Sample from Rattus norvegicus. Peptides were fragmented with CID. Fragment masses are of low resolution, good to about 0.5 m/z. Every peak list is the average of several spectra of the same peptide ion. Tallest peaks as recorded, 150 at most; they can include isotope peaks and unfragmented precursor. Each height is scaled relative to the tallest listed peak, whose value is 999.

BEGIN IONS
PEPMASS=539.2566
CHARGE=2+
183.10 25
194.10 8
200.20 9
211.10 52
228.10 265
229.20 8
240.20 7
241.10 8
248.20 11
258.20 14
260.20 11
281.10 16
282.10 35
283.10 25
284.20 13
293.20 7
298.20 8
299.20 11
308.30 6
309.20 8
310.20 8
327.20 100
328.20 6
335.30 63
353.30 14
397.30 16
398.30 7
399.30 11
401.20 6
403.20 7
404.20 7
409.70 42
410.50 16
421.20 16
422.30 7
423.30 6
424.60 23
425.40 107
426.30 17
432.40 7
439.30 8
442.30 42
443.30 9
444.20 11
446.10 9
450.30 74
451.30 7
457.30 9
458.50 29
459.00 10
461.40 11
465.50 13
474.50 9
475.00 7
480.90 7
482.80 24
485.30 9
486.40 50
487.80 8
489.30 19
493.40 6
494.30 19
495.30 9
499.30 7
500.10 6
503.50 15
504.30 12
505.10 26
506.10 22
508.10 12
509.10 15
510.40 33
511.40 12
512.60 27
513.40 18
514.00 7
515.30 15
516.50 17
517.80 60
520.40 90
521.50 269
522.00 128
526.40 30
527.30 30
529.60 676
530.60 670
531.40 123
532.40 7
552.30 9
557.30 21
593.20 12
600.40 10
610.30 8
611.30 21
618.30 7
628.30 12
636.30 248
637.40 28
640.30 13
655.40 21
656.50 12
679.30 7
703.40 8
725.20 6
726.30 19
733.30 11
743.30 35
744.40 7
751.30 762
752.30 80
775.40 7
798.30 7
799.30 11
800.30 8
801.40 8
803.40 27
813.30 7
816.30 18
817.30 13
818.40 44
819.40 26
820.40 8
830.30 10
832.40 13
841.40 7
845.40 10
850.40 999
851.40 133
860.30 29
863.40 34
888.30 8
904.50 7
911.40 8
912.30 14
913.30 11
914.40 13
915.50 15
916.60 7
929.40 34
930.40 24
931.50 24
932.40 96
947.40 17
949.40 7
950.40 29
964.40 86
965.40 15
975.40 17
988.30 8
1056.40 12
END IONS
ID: LNVDDADSTK
Match confidence: high, 99%
Also possible: none close
Modified residues: none
Molecular formula: C43H72N12O20
Calculated mass: 1076.4986 Da
Share of listed intensity explained: 44%
Cleavages seen: 8 of 9
Annotation:
- 211.10: b2-NH3
- 228.10: b2
- 327.20: b3
- 335.30: y3
- 442.30: b4
- 443.30: b4 isotope
- 450.30: y4
- 451.30: y4 isotope
- 482.80: y9 2+
- 557.30: b5
- 611.30: b6-NH3
- 636.30: y6
- 637.40: y6 isotope
- 743.30: b7
- 744.40: b7 isotope
- 751.30: y7
- 752.30: y7 isotope
- 850.40: y8
- 851.40: y8 isotope
- 931.50: b9
- 964.40: y9
- 965.40: y9 isotope